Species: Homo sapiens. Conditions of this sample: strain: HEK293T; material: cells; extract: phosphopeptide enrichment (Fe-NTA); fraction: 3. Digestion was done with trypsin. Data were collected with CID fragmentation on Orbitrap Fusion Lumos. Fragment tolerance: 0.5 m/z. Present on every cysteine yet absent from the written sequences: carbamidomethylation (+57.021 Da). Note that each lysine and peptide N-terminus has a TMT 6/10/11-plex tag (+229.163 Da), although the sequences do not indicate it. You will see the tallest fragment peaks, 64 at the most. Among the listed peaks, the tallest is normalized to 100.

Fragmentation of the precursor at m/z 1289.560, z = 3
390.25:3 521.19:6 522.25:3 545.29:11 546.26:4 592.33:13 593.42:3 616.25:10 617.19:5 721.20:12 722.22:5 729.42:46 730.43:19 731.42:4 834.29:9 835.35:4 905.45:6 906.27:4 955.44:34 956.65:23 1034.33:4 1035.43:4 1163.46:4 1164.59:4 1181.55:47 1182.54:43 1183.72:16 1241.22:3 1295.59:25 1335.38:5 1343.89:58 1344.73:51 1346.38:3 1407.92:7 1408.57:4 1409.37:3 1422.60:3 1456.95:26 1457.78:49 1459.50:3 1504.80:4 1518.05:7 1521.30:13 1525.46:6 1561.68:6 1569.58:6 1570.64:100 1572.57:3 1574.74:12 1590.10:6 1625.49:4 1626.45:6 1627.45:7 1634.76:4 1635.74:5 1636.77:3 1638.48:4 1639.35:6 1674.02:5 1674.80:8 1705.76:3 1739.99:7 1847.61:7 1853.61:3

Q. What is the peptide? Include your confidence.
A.
* VTDALPEPEPPGAMAAS(ph)EDEEEEEEALEAMQSR (confidence 99%)

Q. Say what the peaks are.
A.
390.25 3 y3
521.19 6 y4
522.25 3 n/a
545.29 11 b3
546.26 4 b3 13C
592.33 13 y5
593.42 3 y5 13C
616.25 10 b4
617.19 5 b4 13C
721.20 12 y6
722.22 5 y6 13C
729.42 46 b5
730.43 19 b5 13C
731.42 4 n/a
834.29 9 y7
835.35 4 y7 13C
905.45 6 y8
906.27 4 y8 13C
955.44 34 b7
956.65 23 n/a
1034.33 4 y9
1035.43 4 n/a
1163.46 4 n/a
1164.59 4 n/a
1181.55 47 b9
1182.54 43 n/a
1183.72 16 n/a
1241.22 3 n/a
1295.59 25 n/a
1335.38 5 n/a
1343.89 58 y24 2+
1344.73 51 n/a
1346.38 3 n/a
1407.92 7 n/a
1408.57 4 n/a
1409.37 3 n/a
1422.60 3 n/a
1456.95 26 y26 2+
1457.78 49 n/a
1459.50 3 n/a
1504.80 4 n/a
1518.05 7 n/a
1521.30 13 y27 2+
1525.46 6 n/a
1561.68 6 n/a
1569.58 6 y28 2+
1570.64 100 n/a
1572.57 3 n/a
1574.74 12 n/a
1590.10 6 n/a
1625.49 4 n/a
1626.45 6 n/a
1627.45 7 n/a
1634.76 4 b14
1635.74 5 n/a
1636.77 3 n/a
1638.48 4 n/a
1639.35 6 n/a
1674.02 5 n/a
1674.80 8 n/a
1705.76 3 b15
1739.99 7 n/a
1847.61 7 n/a
1853.61 3 n/a

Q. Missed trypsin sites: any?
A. Missed cleavages: none.